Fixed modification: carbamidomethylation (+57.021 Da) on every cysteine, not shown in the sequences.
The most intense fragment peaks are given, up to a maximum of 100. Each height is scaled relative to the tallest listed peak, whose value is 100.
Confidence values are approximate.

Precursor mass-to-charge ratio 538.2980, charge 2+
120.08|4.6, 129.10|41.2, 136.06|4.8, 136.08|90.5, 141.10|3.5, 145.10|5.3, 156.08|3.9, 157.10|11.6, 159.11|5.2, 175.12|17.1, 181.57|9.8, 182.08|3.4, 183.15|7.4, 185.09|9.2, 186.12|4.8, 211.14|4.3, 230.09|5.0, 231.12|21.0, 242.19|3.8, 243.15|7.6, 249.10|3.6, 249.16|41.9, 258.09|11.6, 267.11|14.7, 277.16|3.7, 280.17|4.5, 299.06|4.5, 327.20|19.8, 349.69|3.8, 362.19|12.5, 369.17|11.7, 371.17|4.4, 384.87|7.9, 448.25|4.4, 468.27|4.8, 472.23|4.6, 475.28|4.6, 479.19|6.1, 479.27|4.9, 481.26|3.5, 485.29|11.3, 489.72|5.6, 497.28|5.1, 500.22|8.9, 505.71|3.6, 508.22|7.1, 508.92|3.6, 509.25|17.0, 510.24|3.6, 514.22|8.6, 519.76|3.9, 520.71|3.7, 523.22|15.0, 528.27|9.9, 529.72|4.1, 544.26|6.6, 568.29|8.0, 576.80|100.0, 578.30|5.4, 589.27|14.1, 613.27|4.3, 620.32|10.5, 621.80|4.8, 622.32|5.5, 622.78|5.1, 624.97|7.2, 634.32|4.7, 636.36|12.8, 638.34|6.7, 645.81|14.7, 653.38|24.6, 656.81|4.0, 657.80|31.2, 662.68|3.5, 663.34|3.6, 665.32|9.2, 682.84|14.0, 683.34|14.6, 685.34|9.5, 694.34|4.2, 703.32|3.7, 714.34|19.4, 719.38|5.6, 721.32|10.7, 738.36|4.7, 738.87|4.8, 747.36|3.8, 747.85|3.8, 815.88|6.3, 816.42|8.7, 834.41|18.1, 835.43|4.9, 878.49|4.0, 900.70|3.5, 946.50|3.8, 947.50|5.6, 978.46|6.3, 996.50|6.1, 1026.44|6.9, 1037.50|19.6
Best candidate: KIDVPANRY
How sure: good, 90%
Other possibilities: -
Monoisotopic mass: 1074.5822 Da | Error: -0.7 ppm | Explained intensity: 13% | Bonds covered: 5 of 8 | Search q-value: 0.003
Peak assignments:
  136.08 Imm-Y
  182.08 y1
  242.19 b2
  620.32 y5
  719.38 y6
  834.41 y7
  947.50 y8

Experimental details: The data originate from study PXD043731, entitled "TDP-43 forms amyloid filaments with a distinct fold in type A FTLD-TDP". Sampled organism(s): Homo sapiens. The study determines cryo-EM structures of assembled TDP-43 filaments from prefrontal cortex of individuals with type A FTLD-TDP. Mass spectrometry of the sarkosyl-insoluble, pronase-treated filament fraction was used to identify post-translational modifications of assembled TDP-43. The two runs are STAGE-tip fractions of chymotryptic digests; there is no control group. Digestion enzyme: chymotrypsin. Instrument: Orbitrap Eclipse, HCD.